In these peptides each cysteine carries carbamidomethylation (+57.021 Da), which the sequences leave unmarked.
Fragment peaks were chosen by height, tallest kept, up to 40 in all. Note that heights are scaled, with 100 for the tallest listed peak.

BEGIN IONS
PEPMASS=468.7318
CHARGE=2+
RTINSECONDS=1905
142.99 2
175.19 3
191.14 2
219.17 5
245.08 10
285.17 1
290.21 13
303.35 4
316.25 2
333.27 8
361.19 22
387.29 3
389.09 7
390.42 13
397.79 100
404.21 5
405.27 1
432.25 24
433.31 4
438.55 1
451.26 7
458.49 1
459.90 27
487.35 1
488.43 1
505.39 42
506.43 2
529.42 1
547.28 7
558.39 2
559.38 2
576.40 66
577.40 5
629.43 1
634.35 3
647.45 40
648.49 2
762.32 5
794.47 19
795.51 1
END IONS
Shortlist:
* AAFAADSQR	0.99
Precursor mass error: +3.2 ppm
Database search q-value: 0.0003
Protein: Glucose-6-phosphate isomerase (pgi, A0A8I2KH12)
Precursor neutral mass: 935.449 Da
Order taken from the database: none
Annotated peaks:
ion	m/z
y7^2	397.79
y5	576.40
y4	505.39
y6	647.45
parent-H2O^2	459.90
b5	432.25
b4	361.19
y7	794.47
y3	390.42
b3	290.21
a4	333.27
b6	547.28
y5 M+1	577.40
a5	404.21
b8	762.32
y2	303.35
b7	634.35
y1	175.19
y6 M+1	648.49
y5-H2O	558.39
y4 M+1	506.43
y7 M+1	795.51

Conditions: Enzyme: trypsin. Fragmentation by CID; spectra measured on LTQ Orbitrap. Fragment m/z values are accurate only to about 0.5.